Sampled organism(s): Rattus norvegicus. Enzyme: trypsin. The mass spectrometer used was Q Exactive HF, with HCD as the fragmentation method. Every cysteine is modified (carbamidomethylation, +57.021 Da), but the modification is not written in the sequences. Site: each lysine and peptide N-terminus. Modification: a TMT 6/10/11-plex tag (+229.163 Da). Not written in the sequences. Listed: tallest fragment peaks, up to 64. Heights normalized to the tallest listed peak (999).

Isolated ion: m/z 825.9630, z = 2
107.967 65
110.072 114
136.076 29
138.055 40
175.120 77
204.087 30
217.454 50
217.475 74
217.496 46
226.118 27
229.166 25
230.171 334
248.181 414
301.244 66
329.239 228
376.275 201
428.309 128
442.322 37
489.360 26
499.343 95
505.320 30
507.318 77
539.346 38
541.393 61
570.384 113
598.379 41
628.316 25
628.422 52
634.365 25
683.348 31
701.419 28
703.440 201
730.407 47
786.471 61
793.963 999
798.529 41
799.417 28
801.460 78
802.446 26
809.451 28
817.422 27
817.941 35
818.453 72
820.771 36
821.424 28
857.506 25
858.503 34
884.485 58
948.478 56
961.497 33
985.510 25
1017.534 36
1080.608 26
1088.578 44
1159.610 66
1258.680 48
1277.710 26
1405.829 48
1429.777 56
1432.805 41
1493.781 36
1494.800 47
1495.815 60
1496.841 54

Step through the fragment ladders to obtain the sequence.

The precursor's neutral mass is 1649.911 Da, given m/z 825.9630 and charge 2+.

y ladder (C-terminus first), start = water + proton (19.018):
y1 376.275: +357.257 = K(+229.16)
y2 507.318: +131.043 = M
y4 703.440: +196.122 = a gap that fits P + V (order open)
Whole peptide (MH+) minus the last y ion: 947.48 = a gap (residues unknown)

b series | from N-terminus | start H+ (1.007):
b1 329.239: +328.232 = V with the terminal +229.16
b2 428.309: +99.070 = V
b3 499.343: +71.034 = A
b4 570.384: +71.041 = A
b5 730.407: +160.023 = C(+57.02)
b6 801.460: +71.053 = A
b7 948.478: +147.018 = M(+15.99)

These singly charged ions give only part of the sequence: VVAACAM[Oxidation]{196.122}MK.

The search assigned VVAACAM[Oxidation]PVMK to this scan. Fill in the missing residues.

196.122 Da is PV, whose residues add up to 196.121.
Peptide mass: 1649.907 Da (calculated).

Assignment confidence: secure
Assigned peaks:
793.96: parent-CH4SO²⁺
230.17: cleaved tag
329.24: b1
376.28: y1
703.44: y4
428.31: b2
570.38: b4
499.34: b3
801.46: b6
507.32: y2
301.24: a1
786.47: y5-CH4SO
884.49: b7-CH4SO
948.48: b7
1258.68: y10-CH4SO
730.41: b5
1088.58: y8-CH4SO
1080.61: b9-CH4SO